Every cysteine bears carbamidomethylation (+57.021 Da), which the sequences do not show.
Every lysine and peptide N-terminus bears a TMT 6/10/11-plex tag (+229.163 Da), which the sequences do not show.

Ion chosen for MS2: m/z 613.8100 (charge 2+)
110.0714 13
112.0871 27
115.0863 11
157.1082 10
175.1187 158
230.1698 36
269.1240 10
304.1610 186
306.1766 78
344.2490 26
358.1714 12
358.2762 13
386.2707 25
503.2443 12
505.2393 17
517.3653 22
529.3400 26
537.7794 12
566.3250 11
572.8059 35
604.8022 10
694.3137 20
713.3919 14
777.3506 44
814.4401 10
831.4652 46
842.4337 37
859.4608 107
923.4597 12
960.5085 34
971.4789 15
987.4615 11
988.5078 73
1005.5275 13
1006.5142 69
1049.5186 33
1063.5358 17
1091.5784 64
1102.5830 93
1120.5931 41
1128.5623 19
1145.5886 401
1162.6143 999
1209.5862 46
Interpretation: RM(ox)NFEER
ID confidence: probable, 90%
Elemental formula: C48[13C]4H84N15[15N]O16S
Bond coverage: 4 of 6
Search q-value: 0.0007
Ions assigned:
110.0714 13 ?
112.0871 27 Imm-R-NH3
115.0863 11 ?
157.1082 10 y1-H2O
175.1187 158 y1
230.1698 36 intact tag
269.1240 10 ?
304.1610 186 y2
306.1766 78 ?
344.2490 26 ?
358.1714 12 ?
358.2762 13 a1
386.2707 25 b1
503.2443 12 ?
505.2393 17 ?
517.3653 22 ?
529.3400 26 ?
537.7794 12 ?
566.3250 11 ?
572.8059 35 ?
604.8022 10 precursor-H2O²⁺
694.3137 20 y5
713.3919 14 ?
777.3506 44 y6-CH4SO
814.4401 10 ?
831.4652 46 ?
842.4337 37 ?
859.4608 107 b5-CH4SO
923.4597 12 b5
960.5085 34 ?
971.4789 15 ?
987.4615 11 ?
988.5078 73 b6-CH4SO
1005.5275 13 ?
1006.5142 69 ?
1049.5186 33 ?
1063.5358 17 ?
1091.5784 64 ?
1102.5830 93 ?
1120.5931 41 ?
1128.5623 19 ?
1145.5886 401 ?
1162.6143 999 ?
1209.5862 46 ?

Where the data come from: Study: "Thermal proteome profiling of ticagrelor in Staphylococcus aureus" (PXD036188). Sample organism: Staphylococcus aureus. Sample details: tmt mix: ticagrelor doses and temperatures (2D thermal proteome profiling). Peptides were produced with trypsin as the protease. The spectra were recorded on Q Exactive.